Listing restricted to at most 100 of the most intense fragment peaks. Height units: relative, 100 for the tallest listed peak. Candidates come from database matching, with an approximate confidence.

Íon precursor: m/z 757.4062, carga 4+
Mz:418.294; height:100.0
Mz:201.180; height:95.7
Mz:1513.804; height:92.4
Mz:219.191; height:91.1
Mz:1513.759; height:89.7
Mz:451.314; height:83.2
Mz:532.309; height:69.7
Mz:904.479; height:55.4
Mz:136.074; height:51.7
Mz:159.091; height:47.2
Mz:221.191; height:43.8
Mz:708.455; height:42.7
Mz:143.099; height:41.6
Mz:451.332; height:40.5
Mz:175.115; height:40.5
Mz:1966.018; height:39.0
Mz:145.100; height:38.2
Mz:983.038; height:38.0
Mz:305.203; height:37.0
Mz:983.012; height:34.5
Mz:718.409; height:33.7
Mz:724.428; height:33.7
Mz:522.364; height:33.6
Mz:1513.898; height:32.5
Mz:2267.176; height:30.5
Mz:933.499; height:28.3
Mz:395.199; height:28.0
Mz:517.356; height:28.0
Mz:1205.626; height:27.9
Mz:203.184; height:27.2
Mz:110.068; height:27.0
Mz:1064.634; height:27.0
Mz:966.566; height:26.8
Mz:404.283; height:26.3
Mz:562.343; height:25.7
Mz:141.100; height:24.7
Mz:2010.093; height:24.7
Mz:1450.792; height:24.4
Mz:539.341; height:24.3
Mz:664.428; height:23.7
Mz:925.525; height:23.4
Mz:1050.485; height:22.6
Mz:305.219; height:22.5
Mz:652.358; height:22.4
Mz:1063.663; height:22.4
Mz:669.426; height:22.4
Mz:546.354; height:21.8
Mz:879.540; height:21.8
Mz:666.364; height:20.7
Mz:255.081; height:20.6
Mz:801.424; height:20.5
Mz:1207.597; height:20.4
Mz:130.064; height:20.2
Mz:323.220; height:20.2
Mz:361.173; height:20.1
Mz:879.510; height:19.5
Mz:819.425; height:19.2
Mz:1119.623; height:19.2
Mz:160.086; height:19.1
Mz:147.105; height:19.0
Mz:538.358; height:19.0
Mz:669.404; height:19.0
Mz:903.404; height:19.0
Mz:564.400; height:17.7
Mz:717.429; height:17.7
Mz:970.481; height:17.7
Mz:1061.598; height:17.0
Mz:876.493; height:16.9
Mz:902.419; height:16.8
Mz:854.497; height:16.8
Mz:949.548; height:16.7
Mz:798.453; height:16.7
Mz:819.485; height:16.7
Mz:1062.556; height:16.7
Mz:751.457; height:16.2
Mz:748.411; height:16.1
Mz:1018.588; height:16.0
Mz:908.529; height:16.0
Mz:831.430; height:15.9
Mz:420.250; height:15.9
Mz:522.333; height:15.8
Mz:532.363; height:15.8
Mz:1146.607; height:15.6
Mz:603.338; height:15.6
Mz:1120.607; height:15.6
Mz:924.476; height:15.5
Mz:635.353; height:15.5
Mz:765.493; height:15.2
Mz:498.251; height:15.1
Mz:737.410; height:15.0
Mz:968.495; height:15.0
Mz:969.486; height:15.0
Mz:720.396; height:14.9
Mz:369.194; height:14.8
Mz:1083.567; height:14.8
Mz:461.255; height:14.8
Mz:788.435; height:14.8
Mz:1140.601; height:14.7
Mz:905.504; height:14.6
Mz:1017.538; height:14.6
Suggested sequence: [+304.2054]-LQDGWLENGDK[+304.2054]VPPAEFAK[+304.2054]
Match probability: 99%
Elemental formula: C117[13C]21H216N33[15N]3O39; Monoisotopic mass: 3025.6641 Da; Error: -22.6 ppm; Neutral mass: 3025.596 Da
Assignments: b1 418.29 | y1 451.31 | y7^2 532.31 | b5 904.48 | Imm-W 159.09 | b4 718.41 | y2 522.36 | y6 966.57 | y13 2010.09 | y3 669.43 | b2 546.35 | y6-NH3 949.55 | y4 798.45 | b7 1146.61 | b11-NH3^2 924.48

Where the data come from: Organism of origin: Arachis hypogaea. Recorded for this sample: run type: fraction series; material: shell; extract: high-pH reversed-phase peptide fraction; itraq channels: mixed treatment conditions. Proteolysis: trypsin. MS used: TripleTOF 5600.